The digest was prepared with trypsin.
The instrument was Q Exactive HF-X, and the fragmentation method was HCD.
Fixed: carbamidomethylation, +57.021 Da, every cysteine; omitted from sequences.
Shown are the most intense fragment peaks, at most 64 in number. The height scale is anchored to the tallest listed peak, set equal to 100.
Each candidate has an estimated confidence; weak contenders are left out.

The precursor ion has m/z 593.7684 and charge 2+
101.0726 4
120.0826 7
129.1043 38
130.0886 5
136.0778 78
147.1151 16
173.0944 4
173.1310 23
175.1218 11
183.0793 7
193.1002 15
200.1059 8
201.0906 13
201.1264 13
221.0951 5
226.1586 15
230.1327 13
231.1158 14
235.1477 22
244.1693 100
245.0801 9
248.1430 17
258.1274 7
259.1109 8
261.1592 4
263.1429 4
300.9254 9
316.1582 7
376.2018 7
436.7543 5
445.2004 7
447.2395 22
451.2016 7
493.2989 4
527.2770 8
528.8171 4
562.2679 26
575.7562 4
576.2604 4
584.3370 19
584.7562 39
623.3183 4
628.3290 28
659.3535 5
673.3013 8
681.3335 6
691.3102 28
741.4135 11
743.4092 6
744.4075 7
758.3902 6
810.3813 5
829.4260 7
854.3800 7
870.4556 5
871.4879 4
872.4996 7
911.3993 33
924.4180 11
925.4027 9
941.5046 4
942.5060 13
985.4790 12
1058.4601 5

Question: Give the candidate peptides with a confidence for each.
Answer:
1) QFGYEDASNR	high, 99%

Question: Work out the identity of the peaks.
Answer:
a_1: 101.0726
imm. F: 120.0826
imm. Y: 136.0778
y_1: 175.1218
a_2: 248.1430
b_2-H2O: 258.1274
b_2-NH3: 259.1109
y_3: 376.2018
y_4: 447.2395
y_5: 562.2679
prec-H2O(2+): 584.7562
y_6-H2O: 673.3013
y_6: 691.3102
y_7: 854.3800
y_8: 911.3993
y_9: 1058.4601

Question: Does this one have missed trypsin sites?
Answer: Missed cleavages: none.

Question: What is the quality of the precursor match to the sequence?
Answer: A theoretical m/z of 593.7598 puts the error at +14.5 ppm.

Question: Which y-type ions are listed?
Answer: y1, y3, y4, y5, y6, y7, y8 and y9.

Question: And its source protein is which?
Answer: CDP-glycerol--glycerophosphate glycerophosphotransferase (CNY62_01040, A0A1D2LZD3, Brochothrix thermosphacta), residues 126 to 135; the same sequence is also encoded elsewhere (other genes: 1).